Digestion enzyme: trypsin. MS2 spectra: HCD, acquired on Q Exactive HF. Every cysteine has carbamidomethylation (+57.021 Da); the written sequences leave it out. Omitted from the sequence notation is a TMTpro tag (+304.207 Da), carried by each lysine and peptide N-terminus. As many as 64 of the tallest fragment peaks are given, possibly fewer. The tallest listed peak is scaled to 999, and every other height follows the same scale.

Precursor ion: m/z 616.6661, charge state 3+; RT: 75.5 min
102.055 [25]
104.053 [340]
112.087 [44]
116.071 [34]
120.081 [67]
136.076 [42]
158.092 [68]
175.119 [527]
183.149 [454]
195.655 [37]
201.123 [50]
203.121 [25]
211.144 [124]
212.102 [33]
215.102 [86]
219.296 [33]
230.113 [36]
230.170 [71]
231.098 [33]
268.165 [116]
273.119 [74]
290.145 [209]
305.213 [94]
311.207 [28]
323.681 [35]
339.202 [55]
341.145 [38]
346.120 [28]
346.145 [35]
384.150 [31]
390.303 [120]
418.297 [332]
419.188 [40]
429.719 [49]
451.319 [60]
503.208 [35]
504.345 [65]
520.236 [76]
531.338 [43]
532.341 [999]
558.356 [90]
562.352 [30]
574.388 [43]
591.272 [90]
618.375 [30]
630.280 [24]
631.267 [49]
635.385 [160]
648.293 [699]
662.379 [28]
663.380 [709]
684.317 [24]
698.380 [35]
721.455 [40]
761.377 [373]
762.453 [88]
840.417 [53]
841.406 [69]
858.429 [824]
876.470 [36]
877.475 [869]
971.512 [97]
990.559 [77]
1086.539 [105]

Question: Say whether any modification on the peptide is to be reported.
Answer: No, none to report.

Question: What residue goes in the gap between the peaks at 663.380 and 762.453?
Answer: That is a gap of 99.073, so it matches valine (V) (residue mass 99.068).

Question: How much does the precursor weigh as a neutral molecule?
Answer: 1846.976 Da, found by subtracting 1.00728 from the m/z and multiplying the difference by 3.

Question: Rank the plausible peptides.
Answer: INMVDLPLGATEDR
Posterior probability: 0.99

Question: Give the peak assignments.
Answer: b2 532.341 | b5 877.475 | y8 858.429 | b3 663.380 | y6 648.293 | y1 175.119 | internal-LP-28 183.149 | y7 761.377 | immonium M 104.053 | b1 418.297 | y2 290.145 | a3 635.385 | internal-LP 211.144 | a1 390.303 | internal-PLG 268.165 | y10 1086.539 | y9 971.512 | cleaved tag 305.213 | y5 591.272 | b4 762.453 | internal-VD 215.102 | b6 990.559 | y4 520.236 | y2-17 273.119 | y8-17 841.406 | y1-17 158.092 | a2 504.345 | internal-PLGA 339.202 | y8-18 840.417 | y8^2+ 429.719 | y6-17 631.267 | immonium R-17 112.087 | y3 419.188 | internal-GAT 230.113 | internal-MVD 346.145 | y4-17 503.208 | internal-TE 231.098 | internal-GAT-18 212.102 | immonium E 102.055 | y6-18 630.280

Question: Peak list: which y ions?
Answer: y1, y2, y3, y4, y5, y6, y7, y8, y9 and y10.

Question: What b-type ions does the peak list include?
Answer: b1, b2, b3, b4, b5 and b6.

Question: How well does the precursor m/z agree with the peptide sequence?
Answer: Taking 616.6667 as the calculated m/z, the error equals -1.0 ppm.